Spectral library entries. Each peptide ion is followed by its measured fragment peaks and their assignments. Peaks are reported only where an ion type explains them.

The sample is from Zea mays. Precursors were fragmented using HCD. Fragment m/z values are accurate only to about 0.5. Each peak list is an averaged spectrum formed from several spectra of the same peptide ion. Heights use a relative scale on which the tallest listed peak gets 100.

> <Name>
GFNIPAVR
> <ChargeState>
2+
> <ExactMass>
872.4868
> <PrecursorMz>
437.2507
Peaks
158.1,2(y1-17) 175.2,19(y1) 177.1,56(a2) 205.1,19(b2) 221.8,3(y4^2)
257.2,5(y2-17) 274.2,4(y2) 291.2,1(a3) 319.2,14(b3) 328.3,3(y3-17)
345.3,5(y3) 425.3,14(y4-17) 426.3,2(y4-17 iso1) 442.4,100(y4) 443.3,15(y4 iso1)
555.4,12(y5) 556.4,2(y5 iso1) 652.5,9(y6-17) 653.5,2(y6-17 iso1) 669.5,31(y6)
670.5,8(y6 iso1)
END
Certainty: almost certain

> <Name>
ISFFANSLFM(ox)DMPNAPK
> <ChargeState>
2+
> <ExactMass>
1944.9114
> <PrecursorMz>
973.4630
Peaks
129.3,50(y1-18) 147.1,43(y1) 183.1,36(b2-18) 201.1,31(b2) 226.2,28(y2-18)
244.2,51(y2) 330.2,41(b3-18) 526.4,100(y5) 527.5,29(y5 iso1) 657.5,53(y6)
772.5,23(y7) 919.5,27(y8) 1066.6,36(y9) 1179.6,26(y10) 1266.6,24(y11)
1380.7,35(y12) 1451.8,23(y13)
END
Certainty: almost certain